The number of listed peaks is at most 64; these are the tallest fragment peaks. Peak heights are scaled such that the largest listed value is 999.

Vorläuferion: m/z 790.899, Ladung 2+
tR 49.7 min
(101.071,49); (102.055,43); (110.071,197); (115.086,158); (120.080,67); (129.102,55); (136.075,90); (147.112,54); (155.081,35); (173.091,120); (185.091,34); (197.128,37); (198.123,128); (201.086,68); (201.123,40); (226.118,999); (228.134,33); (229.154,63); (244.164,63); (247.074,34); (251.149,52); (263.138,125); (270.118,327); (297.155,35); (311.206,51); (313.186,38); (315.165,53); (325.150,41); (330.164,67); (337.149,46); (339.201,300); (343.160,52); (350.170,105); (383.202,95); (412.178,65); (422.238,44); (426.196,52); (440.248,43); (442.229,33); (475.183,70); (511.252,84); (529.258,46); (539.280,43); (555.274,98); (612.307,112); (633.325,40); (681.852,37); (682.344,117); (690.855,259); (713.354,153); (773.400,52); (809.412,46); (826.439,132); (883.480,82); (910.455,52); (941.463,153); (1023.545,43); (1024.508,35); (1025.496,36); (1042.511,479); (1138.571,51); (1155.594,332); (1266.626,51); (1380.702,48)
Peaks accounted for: y2 = 270.12, y3 = 383.20, y5 = 612.31, y6 = 713.35, y7 = 826.44, y8 = 941.46, y9 = 1042.51, y10 = 1155.59, y12 = 1380.70, y12(2+) = 690.86, b2 = 201.09, b4 = 426.20, b5 = 539.28, y7-NH3 = 809.41, y9-H2O = 1024.51, y10-NH3 = 1138.57, y11-NH3 = 1266.63, y11-H2O(2+) = 633.33, y12-H2O(2+) = 681.85, y12-NH3(2+) = 682.34, a2 = 173.09, int. PQ-CO = 198.12, int. PQ = 226.12, int. LH = 251.15, int. ITD = 330.16, int. PQI = 339.20, int. PQIT = 440.25, int. PQITD = 555.27, immonium Q = 101.07, immonium E = 102.06, immonium H = 110.07
Sequence: AEPQITDLTTQLHN (0.99)
PTMs: none; Elemental formula: C67H109N19O25; Explained intensity: 71%; Bonds covered: 9 of 13; Protein match: Major antigen-like (LOC116302485, A0A6P8ILG1); Observed mass: 1579.783 Da

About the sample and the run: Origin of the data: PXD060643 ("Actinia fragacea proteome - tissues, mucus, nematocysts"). Material from Actinia fragacea was analysed. Conditions of this sample: extract: SDT buffer protein extract, trypsin digest. The proteins had been digested by trypsin. Instrument: Q Exactive HF.